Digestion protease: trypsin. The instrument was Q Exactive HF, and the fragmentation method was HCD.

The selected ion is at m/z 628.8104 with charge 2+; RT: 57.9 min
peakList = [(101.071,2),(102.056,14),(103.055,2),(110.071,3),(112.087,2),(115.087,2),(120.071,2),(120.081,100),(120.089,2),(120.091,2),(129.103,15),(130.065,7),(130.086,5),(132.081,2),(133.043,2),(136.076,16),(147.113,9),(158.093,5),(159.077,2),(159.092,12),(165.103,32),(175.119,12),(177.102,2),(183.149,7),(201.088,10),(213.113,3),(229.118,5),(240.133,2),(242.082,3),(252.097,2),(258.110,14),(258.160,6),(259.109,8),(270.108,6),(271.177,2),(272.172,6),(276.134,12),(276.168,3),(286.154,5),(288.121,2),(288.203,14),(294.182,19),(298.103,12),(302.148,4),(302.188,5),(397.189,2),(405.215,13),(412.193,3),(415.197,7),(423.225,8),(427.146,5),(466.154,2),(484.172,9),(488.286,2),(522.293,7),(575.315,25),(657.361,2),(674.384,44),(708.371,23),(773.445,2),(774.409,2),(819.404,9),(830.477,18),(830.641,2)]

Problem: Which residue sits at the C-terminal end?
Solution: Residue: arginine (R).

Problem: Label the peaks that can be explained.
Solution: {"175.119": "y1", "288.203": "y2", "488.286": "y4", "575.315": "y5", "674.384": "y6", "773.445": "y7", "830.477": "y8", "298.103": "b3", "427.146": "b4", "484.172": "b5", "158.093": "y1-NH3", "271.177": "y2-NH3", "657.361": "y6-NH3", "466.154": "b5-H2O", "270.108": "a3", "258.110": "internal-AEG", "288.121": "internal-SAE", "101.071": "immonium Q", "102.056": "immonium E", "112.087": "immonium R-NH3"}

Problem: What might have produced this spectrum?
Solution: (pyro)-QDAEGVVSAELR (prob. 0.99)

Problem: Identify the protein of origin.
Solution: Late embryogenesis abundant protein 31 (RAB28, Q9LJ97), residues 223 to 234 (not unique: other genes encoding it, 2).

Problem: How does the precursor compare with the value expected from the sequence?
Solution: m/z (calc) = 628.8095; error = +1.4 ppm.

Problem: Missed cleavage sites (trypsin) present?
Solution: No missed sites.